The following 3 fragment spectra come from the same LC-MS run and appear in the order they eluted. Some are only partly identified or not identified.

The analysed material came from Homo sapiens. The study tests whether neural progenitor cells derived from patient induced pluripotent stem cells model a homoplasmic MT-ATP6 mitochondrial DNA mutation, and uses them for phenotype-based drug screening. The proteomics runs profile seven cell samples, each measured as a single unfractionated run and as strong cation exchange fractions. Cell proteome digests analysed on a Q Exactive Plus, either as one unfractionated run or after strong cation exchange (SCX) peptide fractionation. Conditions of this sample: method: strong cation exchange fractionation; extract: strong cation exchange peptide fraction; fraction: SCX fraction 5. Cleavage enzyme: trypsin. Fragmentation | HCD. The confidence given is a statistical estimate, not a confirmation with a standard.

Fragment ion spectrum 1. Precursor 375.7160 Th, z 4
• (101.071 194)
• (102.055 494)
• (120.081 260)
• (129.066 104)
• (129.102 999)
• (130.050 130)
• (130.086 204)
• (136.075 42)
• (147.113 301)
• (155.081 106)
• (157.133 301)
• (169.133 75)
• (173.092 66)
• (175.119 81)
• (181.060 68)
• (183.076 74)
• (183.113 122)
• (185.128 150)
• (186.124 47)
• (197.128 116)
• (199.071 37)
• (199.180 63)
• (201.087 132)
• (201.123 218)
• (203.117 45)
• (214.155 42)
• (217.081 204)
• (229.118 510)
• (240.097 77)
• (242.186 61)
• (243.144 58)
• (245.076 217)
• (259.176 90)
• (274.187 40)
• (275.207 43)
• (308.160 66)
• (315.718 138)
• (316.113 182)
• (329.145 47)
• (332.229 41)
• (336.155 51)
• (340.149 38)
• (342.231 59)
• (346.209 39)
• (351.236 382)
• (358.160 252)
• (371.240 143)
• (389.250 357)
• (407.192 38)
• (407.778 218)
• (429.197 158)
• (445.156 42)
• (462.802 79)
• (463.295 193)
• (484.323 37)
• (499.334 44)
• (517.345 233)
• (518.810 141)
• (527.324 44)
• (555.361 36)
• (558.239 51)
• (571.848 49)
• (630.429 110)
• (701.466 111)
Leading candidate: LDEAEQIALKGGKK
Certainty: 0.50
Other contenders: LDEAEQLALKGGKK, 0.50
Precursor neutral mass: 1498.835 Da
Annotation under the best match: 101.07 is imm. Q, 102.06 is imm. E, 129.10 is y1-H2O+, 130.09 is y1-NH3+, 147.11 is y1+, 157.13 is int IA-CO, 173.09 is int EA-CO, 183.08 is int EA-H2O, 185.13 is int IA, 186.12 is int KG, 201.09 is int EA, 201.12 is a2+, 217.08 is int DE-CO, 229.12 is b2+, 242.19 is int LK, 243.14 is int KGG, 245.08 is int DE, 259.18 is y5++, 275.21 is y2+, 315.72 is y6++, 316.11 is int DEA, 329.15 is int AEQ, 332.23 is y3+, 340.15 is b3-H2O+, 351.24 is y7++, 358.16 is b3+, 371.24 is y4-H2O+, 389.25 is y4+, 407.78 is y8++, 429.20 is b4+, 445.16 is int DEAE, 463.30 is y9-NH3++, 517.35 is y5+, 527.32 is y10-H2O++, 558.24 is b5+, 571.85 is y11++, 630.43 is y6+, 701.47 is y7+

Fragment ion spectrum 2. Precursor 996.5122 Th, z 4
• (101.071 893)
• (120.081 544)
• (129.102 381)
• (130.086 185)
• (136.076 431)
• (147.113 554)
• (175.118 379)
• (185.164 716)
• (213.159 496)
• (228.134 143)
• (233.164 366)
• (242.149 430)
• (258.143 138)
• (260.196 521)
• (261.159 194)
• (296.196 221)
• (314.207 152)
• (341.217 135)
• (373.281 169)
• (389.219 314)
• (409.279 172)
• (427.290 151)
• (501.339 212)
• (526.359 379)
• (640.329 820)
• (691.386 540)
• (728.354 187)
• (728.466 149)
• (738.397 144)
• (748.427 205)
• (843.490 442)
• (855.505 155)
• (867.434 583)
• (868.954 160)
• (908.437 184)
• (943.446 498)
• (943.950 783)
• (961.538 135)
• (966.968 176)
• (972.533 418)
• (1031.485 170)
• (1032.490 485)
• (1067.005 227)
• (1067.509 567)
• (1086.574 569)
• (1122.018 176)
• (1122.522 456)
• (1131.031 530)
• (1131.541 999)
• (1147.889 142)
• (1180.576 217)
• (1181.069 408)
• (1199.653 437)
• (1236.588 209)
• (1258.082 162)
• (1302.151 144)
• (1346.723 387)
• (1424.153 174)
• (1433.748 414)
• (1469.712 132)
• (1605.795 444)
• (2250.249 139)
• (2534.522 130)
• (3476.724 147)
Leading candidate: LVTLVQEKNDLQLQ[+0.9840]VQAESENLLDAEERC[+57.0215]DQLIK
Certainty: 0.35
Other contenders: LVTLVQEKNDLQLQVQ[+0.9840]AESENLLDAEERC[+57.0215]DQLIK, 0.15; LVTLVQEKN[+0.9840]DLQLQVQAESENLLDAEERC[+57.0215]DQLIK, 0.15; LVTLVQEKNDLQ[+0.9840]LQVQAESENLLDAEERC[+57.0215]DQLIK, 0.15
Precursor neutral mass: 3982.020 Da
Annotation under the best match: 101.07 is imm. Q, 129.10 is y1-H2O+, 130.09 is y1-NH3+, 147.11 is y1+, 185.16 is a2+, 213.16 is b2+, 260.20 is y2+, 296.20 is b3-H2O+, 314.21 is b3+, 341.22 is int LVQ, 373.28 is y3+, 409.28 is b4-H2O+, 427.29 is b4+, 501.34 is y4+, 526.36 is b5+, 691.39 is b12++, 961.54 is b17++, 966.97 is y16++, 1031.49 is y17++, 1067.01 is y18++, 1067.51 is y18++ M+1, 1122.52 is y19-NH3++, 1131.03 is y19++, 1131.54 is y19++ M+1, 1180.58 is y20++, 1181.07 is y20++ M+1, 1236.59 is y21-NH3++

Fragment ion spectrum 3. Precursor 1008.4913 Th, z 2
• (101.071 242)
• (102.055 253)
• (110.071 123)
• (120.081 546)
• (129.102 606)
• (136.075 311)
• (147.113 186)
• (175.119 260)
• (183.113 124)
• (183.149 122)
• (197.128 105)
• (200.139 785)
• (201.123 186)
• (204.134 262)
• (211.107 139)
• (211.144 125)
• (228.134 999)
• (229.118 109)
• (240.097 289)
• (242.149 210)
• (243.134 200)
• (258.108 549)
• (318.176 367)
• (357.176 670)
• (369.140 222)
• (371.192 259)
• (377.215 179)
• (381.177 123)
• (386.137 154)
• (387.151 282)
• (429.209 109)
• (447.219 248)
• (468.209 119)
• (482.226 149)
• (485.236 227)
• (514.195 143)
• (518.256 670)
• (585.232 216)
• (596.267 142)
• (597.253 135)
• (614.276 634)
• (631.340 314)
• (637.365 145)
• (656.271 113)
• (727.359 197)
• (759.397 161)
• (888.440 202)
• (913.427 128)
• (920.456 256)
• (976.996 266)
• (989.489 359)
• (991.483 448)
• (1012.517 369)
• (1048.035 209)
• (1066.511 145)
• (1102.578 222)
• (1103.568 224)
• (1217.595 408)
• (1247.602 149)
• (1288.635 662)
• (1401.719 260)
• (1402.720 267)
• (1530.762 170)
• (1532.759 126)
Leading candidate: NLEQEIADLTEQIAENGK as its M+1 isotope
Certainty: 0.90
Modified residues: none
Bonds covered: 16 of 17
Protein match: Myosin-3 (MYH3, P11055)
Protein's organism: Homo sapiens
Precursor neutral mass: 2014.968 Da (M+1 peak)
Annotation: 101.07 is imm. Q, 102.06 is imm. E, 129.10 is y1-H2O+, 147.11 is y1+, 200.14 is a2+, 201.12 is int DL-CO, 204.13 is y2+, 211.11 is b2-NH3+, 228.13 is b2+, 229.12 is int DL, 240.10 is int EQ-H2O, 242.15 is int QI, 243.13 is int LE, 258.11 is int EQ, 318.18 is y3+, 357.18 is b3+, 369.14 is int EQE-H2O, 371.19 is int LEQ, 387.15 is int EQE, 429.21 is y4-H2O+, 447.22 is y4+, 468.21 is b4-NH3+, 485.24 is b4+, 518.26 is y5+, 596.27 is b5-H2O+, 597.25 is b5-NH3+, 614.28 is b5+, 631.34 is y6+, 727.36 is b6+, 759.40 is y7+, 888.44 is y8+, 913.43 is b8+, 989.49 is y9+, 1102.58 is y10+, 1217.60 is y11+, 1288.64 is y12+, 1401.72 is y13+, 1402.72 is y13+ M+1, 1530.76 is y14+